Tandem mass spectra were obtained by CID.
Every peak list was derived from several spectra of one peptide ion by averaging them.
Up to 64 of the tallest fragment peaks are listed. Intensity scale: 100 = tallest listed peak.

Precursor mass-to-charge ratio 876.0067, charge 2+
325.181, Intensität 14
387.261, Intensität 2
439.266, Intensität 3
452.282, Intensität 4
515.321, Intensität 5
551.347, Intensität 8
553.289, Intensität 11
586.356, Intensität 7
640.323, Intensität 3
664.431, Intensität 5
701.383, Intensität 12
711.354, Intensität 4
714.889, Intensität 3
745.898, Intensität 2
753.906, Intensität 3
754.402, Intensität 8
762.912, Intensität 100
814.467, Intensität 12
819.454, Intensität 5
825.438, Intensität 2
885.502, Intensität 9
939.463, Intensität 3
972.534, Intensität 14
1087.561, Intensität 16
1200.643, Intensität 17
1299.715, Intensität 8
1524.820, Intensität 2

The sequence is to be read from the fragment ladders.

With m/z 876.0067 and charge 2+, the precursor has a neutral mass of 1749.999 Da.

Reading the y ions from the C-terminus, with water plus a proton (19.018) as the start:
y(n) 387.261: +368.243 = a gap (residues unknown)
y(n) 515.321: +128.060 = Q
y(n) 586.356: +71.035 = A
y(n) 701.383: +115.027 = D
y(n) 814.467: +113.084 = L/I
y(n) 885.502: +71.035 = A
y(n) 972.534: +87.032 = S
y(n) 1087.561: +115.027 = D
y(n) 1200.643: +113.082 = L/I
y(n) 1299.715: +99.072 = V
y(n) 1524.820: +225.105 = possibly P + Q (order not shown)
Mass difference, last y ion to MH+: 226.19 = possibly L/I + L/I

b ions: N-terminus first, starting mass one proton (1.007):
b(n) 452.282: +451.275 = a gap (residues unknown)
b(n) 551.347: +99.065 = V
b(n) 664.431: +113.084 = L/I

Result: <gap 226.19><gap 225.105>VLDSALDAQ<gap 368.243>, incomplete where a mass is shown. I and L are not distinguished.

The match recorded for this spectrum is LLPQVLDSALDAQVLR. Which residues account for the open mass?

- LL: calculated 226.168, observed 226.19
- PQ: calculated 225.111, observed 225.105
- VLR: calculated 368.254, observed 368.243
The whole peptide comes to 1749.999 Da, against 1749.999 measured.

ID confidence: 99%
Fragment annotation: 762.912 is y14²⁺, 1200.643 is y11, 1087.561 is y10, 972.534 is y9, 325.181 is int PQV, 814.467 is y7, 701.383 is y6, 553.289 is int PQVLD, 885.502 is y8, 551.347 is b5, 754.402 is y14-NH3²⁺, 1299.715 is y12, 586.356 is y5, 515.321 is y4, 819.454 is y15²⁺, 664.431 is b6, 452.282 is b4, 753.906 is y14-H2O²⁺, 640.323 is int PQVLDS, 1524.820 is y14, 387.261 is y3